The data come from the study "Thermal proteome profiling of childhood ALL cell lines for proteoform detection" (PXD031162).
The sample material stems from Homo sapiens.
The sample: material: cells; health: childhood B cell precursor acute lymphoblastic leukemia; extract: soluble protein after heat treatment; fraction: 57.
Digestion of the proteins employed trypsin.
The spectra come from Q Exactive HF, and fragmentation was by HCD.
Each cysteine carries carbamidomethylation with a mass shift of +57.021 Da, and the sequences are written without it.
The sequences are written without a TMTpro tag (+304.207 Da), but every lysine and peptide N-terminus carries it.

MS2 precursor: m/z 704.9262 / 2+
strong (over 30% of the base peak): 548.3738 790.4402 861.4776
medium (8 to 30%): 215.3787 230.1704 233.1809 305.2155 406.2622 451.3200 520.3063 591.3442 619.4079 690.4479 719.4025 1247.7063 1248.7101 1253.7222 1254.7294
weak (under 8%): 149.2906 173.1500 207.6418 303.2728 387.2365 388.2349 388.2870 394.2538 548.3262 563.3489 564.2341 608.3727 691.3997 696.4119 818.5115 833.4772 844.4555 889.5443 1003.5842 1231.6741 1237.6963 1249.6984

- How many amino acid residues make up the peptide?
  Length: 8 residues.

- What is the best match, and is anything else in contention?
  TNAQAAPK
ID confidence: high

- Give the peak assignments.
  548.3738 -> y2+; 861.4776 -> b6+; 790.4402 -> b5+; 619.4079 -> y3+; 719.4025 -> b4+; 591.3442 -> b3+; 451.3200 -> y1+; 690.4479 -> y4+; 520.3063 -> b2+; 305.2155 -> tag ion; 406.2622 -> b1+; 563.3489 -> a3+; 696.4119 -> precursor-NH3++; 889.5443 -> y6+; 844.4555 -> b6-NH3+; 833.4772 -> a6+; 1003.5842 -> y7+; 818.5115 -> y5+

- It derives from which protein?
  Microtubule-associated protein 1S (MAP1S, Q66K74), residues 554 to 561.

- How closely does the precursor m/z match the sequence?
  Calc. m/z 704.9238, error +3.4 ppm.

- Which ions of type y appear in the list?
  y1, y2, y3, y4, y5, y6 and y7.

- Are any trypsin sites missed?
  No site was missed.